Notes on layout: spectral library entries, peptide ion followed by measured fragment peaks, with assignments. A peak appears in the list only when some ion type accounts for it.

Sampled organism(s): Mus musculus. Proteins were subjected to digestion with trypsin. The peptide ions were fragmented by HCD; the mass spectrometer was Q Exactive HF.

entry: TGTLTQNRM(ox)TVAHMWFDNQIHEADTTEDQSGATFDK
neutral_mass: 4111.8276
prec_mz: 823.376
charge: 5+
# mz  rel_int  label
101.071  16.1  imm Q
102.055  33.1  imm E
110.072  15.4  imm H
120.081  8.4  imm F
129.103  9.1  y1-H2O
130.086  7.4  y1-NH3
147.113  16.4  y1
159.076  9.5  b2
216.098  6.6  int. QS
244.093  19.6  int. DQ
260.124  6.7  b3
262.140  20.5  y2
409.208  17.0  y3
418.204  10.1  y8-H2O 2+
476.210  6.9  y9-NH3 2+
510.256  27.1  y4
581.295  14.9  y5
638.315  70.6  y6
707.340  10.2  y7-H2O
714.356  15.5  b13 2+
725.347  100.0  y7
779.881  16.1  b14 2+
836.376  21.4  y8-NH3
853.399  13.9  y8
872.914  8.0  b15 2+
873.419  10.2  b15 2+ M+1
876.744  12.2  b22 3+
900.431  9.2  b23 3+
938.768  31.8  b24 3+
946.453  8.0  b16 2+
951.417  9.9  y9-NH3
968.435  21.1  y9
972.452  17.3  b25 3+
1003.970  10.9  b17 2+
1049.146  11.6  b27 3+
1087.485  17.2  b28 3+
1125.023  7.2  b19 2+
1181.551  11.2  b20 2+
1290.649  11.6  b12
Confidence: 0.98

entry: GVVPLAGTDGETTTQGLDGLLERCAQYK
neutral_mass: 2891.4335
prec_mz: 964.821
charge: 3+
# mz  rel_int  label
101.071  4.0  imm Q
129.102  27.9  a2
130.086  5.2  y1-NH3
136.076  12.6  imm Y
147.113  9.5  y1
157.097  43.2  b2
169.133  3.2  int. VP-CO
183.149  75.3  int. PL-CO
197.128  6.3  int. VP
211.144  67.9  int. PL
228.171  3.4  a3
256.165  22.6  b3
282.181  34.5  int. PLA
292.129  15.4  int. QY
310.176  13.8  y2
310.213  3.0  int. VPL
339.202  9.5  int. PLAG
353.217  6.6  b4
381.250  3.1  int. VPLA
509.345  3.6  a6
537.340  10.8  b6
555.278  19.3  int. PLAGTD
590.811  21.1  y10 2+
612.285  3.7  y5
733.384  6.8  y13 2+
768.382  7.1  y6
847.932  7.9  y15 2+
879.772  100.0  y25 3+
897.424  7.2  y7
898.453  13.9  y16 2+
912.792  9.1  y26 3+
948.982  20.1  y17 2+
1010.510  10.0  y8
1013.498  6.5  y18 2+
1042.011  46.5  y19 2+
1090.531  3.2  y20-H2O 2+
1091.008  3.1  y20-NH3 2+
1099.527  25.1  y20 2+
1150.052  17.7  y21 2+
1163.599  4.5  y10-NH3
1169.555  10.0  y22-H2O 2+
1178.566  66.0  y22 2+
1180.614  32.9  y10
1205.078  10.6  y23-H2O 2+
1214.074  85.7  y23 2+
1262.112  3.1  y24-NH3 2+
1270.624  17.7  y24 2+
1295.644  11.1  y11
1310.144  10.1  y25-H2O 2+
1319.142  68.8  y25 2+
1465.743  12.0  y13
1593.796  3.4  y14
1694.861  4.0  y15
Confidence: 0.99

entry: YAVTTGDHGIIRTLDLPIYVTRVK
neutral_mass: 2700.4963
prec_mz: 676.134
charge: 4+
# mz  rel_int  label
110.072  14.6  imm H
129.103  23.5  y1-H2O
130.087  16.7  y1-NH3
136.076  100.0  imm Y
143.118  12.0  int. AV-CO
147.113  28.2  y1
171.113  7.1  int. AV
173.129  9.0  int. VT-CO
183.150  9.1  int. LP-CO
187.145  6.6  int. TL-CO
197.128  8.0  int. TL-H2O
201.124  16.1  int. VT
207.113  54.9  a2
211.144  5.4  int. LP
215.139  32.2  int. TL
229.119  7.8  int. LD
235.108  65.2  b2
334.178  6.4  b3
383.235  8.1  y6 2+
488.306  15.9  y8 2+
503.332  16.2  y4
602.399  24.3  y5
665.415  8.9  y17 3+
722.752  8.4  y19 3+
756.437  20.9  y20 3+
765.466  50.4  y6
790.119  46.8  y21 3+
798.424  6.3  b15-H2O 2+
807.420  25.9  b15 2+
823.140  35.7  y22 3+
846.819  8.1  y23 3+
847.155  16.9  y23 3+ M+1
863.960  30.3  b16 2+
878.552  8.7  y7
912.490  8.0  b17 2+
929.068  10.2  y16 2+
969.040  9.5  b18 2+
975.606  16.8  y8
997.465  9.5  b10-H2O
1083.630  6.9  y19 2+
1088.694  8.7  y9
Confidence: 0.99